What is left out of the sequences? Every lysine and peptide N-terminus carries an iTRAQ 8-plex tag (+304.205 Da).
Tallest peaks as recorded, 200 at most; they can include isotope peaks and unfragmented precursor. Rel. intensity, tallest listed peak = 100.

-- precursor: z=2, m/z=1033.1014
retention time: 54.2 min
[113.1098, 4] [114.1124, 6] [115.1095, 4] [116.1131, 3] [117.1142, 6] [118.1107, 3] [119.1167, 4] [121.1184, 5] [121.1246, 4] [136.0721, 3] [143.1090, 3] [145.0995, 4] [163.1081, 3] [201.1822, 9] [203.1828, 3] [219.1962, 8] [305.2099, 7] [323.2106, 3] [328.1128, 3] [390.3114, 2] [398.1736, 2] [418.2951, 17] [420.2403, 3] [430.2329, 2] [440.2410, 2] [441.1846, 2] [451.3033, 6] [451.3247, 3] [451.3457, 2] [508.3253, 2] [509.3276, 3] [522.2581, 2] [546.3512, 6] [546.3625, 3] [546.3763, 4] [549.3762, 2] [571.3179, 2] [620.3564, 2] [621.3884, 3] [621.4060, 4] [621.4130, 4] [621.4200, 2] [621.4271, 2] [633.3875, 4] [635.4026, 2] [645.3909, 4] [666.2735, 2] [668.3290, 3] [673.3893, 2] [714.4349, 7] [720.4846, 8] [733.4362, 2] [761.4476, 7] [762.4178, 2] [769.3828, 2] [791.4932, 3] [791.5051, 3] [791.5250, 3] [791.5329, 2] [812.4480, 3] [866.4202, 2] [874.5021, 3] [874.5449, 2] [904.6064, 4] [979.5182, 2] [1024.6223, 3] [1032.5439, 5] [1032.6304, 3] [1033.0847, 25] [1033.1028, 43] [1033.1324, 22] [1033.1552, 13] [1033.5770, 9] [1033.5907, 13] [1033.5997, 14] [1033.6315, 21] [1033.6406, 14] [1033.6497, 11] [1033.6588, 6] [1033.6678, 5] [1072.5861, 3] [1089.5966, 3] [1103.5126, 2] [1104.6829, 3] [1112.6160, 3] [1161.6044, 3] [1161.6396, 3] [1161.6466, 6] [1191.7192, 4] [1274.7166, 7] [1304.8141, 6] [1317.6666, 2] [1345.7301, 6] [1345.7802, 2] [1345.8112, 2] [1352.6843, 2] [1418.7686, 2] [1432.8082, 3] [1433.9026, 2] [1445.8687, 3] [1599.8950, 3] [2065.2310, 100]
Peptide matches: {"IQSQLSEALAVIGK": "secure, 99%"}
Calculated mass: 2064.2404 Da | Share of listed intensity explained: 24% | Bond coverage: 11 of 13 | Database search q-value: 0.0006 | Observed mass: 2064.188 Da | Stretches of unproven order: E7-A8, I12-G13
Fragment assignments:
tag reporter	113.1098
tag reporter	114.1124
tag reporter	115.1095
tag reporter	116.1131
tag reporter	117.1142
tag reporter	118.1107
tag reporter	119.1167
tag reporter	121.1184
tag ion	305.2099
b1	418.2951
y1	451.3247
b2	546.3512
y3	621.4271
b3	633.3875
y4	720.4846
b4	761.4476
y5	791.5329
b5	874.5449
y6	904.6064
parent-17^2+	1024.6223
parent^2+	1033.1324
b7-18	1072.5861
y8	1104.6829
b8	1161.6396
y9	1191.7192
b9	1274.7166
y10	1304.8141
b10	1345.7802

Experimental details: Sample species: Arachis hypogaea. Conditions of this sample: run type: fraction series; material: shell; extract: high-pH reversed-phase peptide fraction; itraq channels: mixed treatment conditions. For digestion, trypsin was used. Instrument: TripleTOF 5600.